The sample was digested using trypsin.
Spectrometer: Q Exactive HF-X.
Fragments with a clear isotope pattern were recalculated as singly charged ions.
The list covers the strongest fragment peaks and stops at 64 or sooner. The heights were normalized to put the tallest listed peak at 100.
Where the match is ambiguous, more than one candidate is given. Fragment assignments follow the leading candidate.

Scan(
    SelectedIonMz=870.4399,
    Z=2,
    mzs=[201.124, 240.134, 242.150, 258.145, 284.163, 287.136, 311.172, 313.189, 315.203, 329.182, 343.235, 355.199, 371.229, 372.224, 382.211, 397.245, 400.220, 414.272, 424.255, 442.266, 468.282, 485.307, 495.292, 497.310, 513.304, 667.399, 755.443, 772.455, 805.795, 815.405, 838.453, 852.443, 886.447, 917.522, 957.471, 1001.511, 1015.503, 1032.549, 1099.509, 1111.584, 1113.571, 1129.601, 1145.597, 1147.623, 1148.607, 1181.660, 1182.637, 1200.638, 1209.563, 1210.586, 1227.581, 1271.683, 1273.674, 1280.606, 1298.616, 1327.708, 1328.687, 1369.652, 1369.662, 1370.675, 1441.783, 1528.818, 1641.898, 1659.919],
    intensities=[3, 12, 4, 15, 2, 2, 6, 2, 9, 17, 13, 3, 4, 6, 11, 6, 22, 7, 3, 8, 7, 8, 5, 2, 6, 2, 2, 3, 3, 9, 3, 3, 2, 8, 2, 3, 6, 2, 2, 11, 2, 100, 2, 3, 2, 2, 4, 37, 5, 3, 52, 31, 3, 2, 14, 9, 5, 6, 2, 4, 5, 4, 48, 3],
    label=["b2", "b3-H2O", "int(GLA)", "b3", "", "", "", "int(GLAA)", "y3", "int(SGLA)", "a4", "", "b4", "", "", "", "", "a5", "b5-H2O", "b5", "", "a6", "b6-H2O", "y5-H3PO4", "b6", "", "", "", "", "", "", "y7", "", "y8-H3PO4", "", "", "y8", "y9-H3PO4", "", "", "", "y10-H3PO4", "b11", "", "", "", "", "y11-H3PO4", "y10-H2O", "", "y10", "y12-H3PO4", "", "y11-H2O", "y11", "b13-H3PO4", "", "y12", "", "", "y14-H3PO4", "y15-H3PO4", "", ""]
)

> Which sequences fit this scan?
LSGLAAPDYTRLS[+79.9663]PAK [98%]

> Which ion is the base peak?
m/z 1129.601 = y10-H3PO4; the last 10 residues (PDYTRLSPAK), charge 1+ after loss of phosphoric acid.

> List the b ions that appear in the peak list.
b2, b3, b4, b5, b6 and b11.